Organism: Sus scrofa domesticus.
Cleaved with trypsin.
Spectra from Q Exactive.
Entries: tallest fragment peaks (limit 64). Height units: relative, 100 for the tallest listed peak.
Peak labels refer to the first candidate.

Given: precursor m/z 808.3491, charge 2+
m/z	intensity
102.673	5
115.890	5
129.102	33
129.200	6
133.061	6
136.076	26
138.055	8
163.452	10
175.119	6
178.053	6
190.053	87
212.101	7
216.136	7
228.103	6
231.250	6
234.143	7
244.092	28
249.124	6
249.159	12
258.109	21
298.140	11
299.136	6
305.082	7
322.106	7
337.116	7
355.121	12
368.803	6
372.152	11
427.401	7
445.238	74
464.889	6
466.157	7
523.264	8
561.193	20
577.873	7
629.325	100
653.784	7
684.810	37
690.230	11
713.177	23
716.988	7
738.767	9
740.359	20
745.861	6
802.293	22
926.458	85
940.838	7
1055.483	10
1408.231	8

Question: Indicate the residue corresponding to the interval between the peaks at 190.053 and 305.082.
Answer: The match is aspartate (D): gap 115.029, residue mass 115.027.

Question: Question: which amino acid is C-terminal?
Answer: K (lysine).

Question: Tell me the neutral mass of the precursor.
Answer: 1614.684 Da, i.e. (m/z − 1.00728) × 2.

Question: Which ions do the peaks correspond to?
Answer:
* 234.14 = y2
* 445.24 = y4
* 629.33 = y6
* 926.46 = y9
* 1055.48 = y10
* 190.05 = b1
* 305.08 = b2
* 561.19 = b4
* 690.23 = b5
* 129.10 = y1-H2O
* 216.14 = y2-H2O
* 740.36 = y7-H2O
* 212.10 = internal PN
* 244.09 = internal DQ
* 258.11 = internal QE
* 298.14 = internal EPA
* 299.14 = internal SPN
* 372.15 = internal DQQ

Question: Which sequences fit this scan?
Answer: [Acetyl]-M[Oxidation]DQQEPAEPSPNSK 99%

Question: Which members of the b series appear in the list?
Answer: b1, b2, b4 and b5.

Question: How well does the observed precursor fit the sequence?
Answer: Error in ppm: +0.3 (calculated m/z 808.3489).

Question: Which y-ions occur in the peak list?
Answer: y2, y4, y6, y9 and y10.

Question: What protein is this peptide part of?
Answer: ADP-sugar pyrophosphatase (NUDT5, A0A480XE17), residues 1 to 14.